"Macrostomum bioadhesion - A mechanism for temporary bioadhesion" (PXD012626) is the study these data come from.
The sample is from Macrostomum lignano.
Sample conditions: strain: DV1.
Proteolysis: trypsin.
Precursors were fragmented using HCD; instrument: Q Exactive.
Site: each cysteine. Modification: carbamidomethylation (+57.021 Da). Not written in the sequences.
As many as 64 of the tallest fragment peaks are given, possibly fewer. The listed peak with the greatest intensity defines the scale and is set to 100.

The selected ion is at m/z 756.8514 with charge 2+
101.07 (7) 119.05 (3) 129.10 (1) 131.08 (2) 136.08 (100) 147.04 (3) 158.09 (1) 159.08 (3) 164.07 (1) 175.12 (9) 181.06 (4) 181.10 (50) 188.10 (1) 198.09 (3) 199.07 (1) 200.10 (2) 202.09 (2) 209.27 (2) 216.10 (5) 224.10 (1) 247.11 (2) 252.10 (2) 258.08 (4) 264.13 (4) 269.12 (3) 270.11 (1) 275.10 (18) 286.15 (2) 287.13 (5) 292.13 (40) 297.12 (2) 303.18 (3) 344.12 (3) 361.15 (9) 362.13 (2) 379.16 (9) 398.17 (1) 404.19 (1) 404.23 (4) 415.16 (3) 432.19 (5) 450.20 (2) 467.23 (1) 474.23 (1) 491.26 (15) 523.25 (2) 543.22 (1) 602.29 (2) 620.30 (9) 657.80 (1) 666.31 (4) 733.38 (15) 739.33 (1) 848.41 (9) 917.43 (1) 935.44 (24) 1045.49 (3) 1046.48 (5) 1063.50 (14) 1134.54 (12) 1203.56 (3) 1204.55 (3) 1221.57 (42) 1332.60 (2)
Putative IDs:
#1 YQSAQSDLESTQR (99%)
Molecular formula: C61H97N19O26
Monoisotopic mass: 1511.6852 Da
Backbone bonds with an ion: 11 of 12
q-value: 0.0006
Measured neutral mass: 1511.688 Da
Order not shown by the fragments: Y1-Q2
Marked peaks:
mz,ion
101.07,Q immonium
131.08,int SA-CO
136.08,Y immonium
158.09,y1-NH3
159.08,int SA
175.12,y1
188.10,int QS-CO
198.09,int QS-H2O
200.10,int AQ
216.10,int QS
264.13,a2
269.12,int QSA-H2O
275.10,b2-NH3
286.15,y2-NH3
287.13,int QSA
292.13,b2
303.18,y2
361.15,b3-H2O
362.13,b3-NH3
379.16,b3
404.23,y3
432.19,b4-H2O
450.20,b4
474.23,y4-NH3
491.26,y4
523.25,y9-H2O 2+
602.29,y5-H2O
620.30,y5
666.31,y12-H2O 2+
733.38,y6
848.41,y7
917.43,y8-H2O
935.44,y8
1045.49,y9-H2O
1046.48,y9-NH3
1063.50,y9
1134.54,y10
1203.56,y11-H2O
1204.55,y11-NH3
1221.57,y11
1332.60,y12-NH3